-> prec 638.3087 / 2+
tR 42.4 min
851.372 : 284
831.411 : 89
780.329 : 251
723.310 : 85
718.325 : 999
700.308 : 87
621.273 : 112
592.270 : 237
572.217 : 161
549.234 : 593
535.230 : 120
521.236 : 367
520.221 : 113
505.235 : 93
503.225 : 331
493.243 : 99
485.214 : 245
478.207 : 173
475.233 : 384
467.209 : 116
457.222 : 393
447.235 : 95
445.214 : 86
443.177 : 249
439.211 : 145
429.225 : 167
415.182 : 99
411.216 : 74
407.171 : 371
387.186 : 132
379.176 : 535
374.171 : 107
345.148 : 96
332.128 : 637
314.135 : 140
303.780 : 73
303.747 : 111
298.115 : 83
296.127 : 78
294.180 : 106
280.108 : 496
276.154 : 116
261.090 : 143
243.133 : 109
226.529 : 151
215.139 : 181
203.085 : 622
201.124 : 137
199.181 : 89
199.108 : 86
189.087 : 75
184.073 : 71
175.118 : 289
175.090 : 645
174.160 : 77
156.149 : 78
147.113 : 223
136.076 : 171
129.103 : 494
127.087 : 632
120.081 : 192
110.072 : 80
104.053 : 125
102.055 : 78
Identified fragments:
147.11	y1 +K
276.15	y2 +E
520.22	y4 +DE
621.27	y5 +T
718.33	y6 +P
831.41	y7 +I
203.09	b2 +AM
332.13	b3 +E
445.21	b4 +L
129.10	y1-H2O
387.19	y3-H2O
700.31	y6-H2O
175.09	a2
314.14	internal-PTD
443.18	internal-PTDE
572.22	internal-PTDEE
102.06	imm. E
104.05	imm. M
Best hit: AMELIPTDEEK
ID confidence: 99%
Chemical formula: C54H90N12O21S
Bonds covered: 8 of 10
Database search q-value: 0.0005
Measured neutral mass: 1274.603 Da
Residues the ladder does not order: A1-M2, D8-E9

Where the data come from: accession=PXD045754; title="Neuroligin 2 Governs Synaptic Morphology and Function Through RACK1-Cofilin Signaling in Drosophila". This one is from Drosophila melanogaster. Sample details: extract: affinity pull-down. Peptides were generated by digestion with trypsin. Run on Q Exactive, fragmented with HCD.